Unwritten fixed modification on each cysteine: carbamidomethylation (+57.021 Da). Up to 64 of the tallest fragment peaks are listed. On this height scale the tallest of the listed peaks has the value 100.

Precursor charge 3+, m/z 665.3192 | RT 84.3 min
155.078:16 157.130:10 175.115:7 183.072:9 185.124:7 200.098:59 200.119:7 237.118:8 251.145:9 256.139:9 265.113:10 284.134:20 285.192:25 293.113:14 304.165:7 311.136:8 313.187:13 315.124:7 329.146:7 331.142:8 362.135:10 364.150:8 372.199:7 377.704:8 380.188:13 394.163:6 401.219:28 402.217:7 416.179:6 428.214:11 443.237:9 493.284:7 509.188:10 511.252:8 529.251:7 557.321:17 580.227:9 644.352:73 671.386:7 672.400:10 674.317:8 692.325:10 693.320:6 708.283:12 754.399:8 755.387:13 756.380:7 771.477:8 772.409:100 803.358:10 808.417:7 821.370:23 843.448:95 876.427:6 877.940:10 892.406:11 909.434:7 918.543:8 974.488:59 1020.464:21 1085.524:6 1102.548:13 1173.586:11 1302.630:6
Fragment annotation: 304.165 = y2 +WV | 401.219 = y3 +P | 557.321 = y4 +R | 644.352 = y5 +S | 772.409 = y6 +Q | 843.448 = y7 +A | 974.488 = y8 +M | 1102.548 = y9 +Q | 1173.586 = y10 +A | 1302.630 = y11 +E | 313.187 = b4 | 428.214 = b5 +D | 692.325 = b7 +TY | 821.370 = b8 +E | 892.406 = b9 +A | 1020.464 = b10 +Q | 754.399 = y6-H2O | 755.387 = y6-NH3 | 377.704 = y6-H2O²⁺ | 1085.524 = y9-NH3 | 511.252 = b6-H2O | 674.317 = b7-H2O | 803.358 = b8-H2O | 285.192 = a4 | 293.113 = YE internal | 311.136 = EAQ-H2O internal | 329.146 = EAQ internal | 331.142 = AQM internal | 364.150 = YEA internal | 372.199 = QSR internal | 394.163 = TYE internal | 443.237 = AQSR internal | 509.188 = DTYE internal
Best hit: AGAIDTYEAQMAQSRPWV, probability 99%
Modified residues: none; Calculated mass: 1992.9364 Da; Matched intensity: 67%; Bond coverage: 12 of 17; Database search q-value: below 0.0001; Protein match: 3-isopropylmalate dehydratase small subunit (leuD, A1B515); Protein's organism: Paracoccus denitrificans; Measured neutral mass: 1992.936 Da; Residues whose order the peaks leave open: A1-I4, T6-Y7, W17-V18

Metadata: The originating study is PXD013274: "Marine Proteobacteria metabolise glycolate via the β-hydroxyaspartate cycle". The sample was obtained from Paracoccus denitrificans PD1222. Protein digestion was performed with trypsin. Mass spectrometer used: Q Exactive.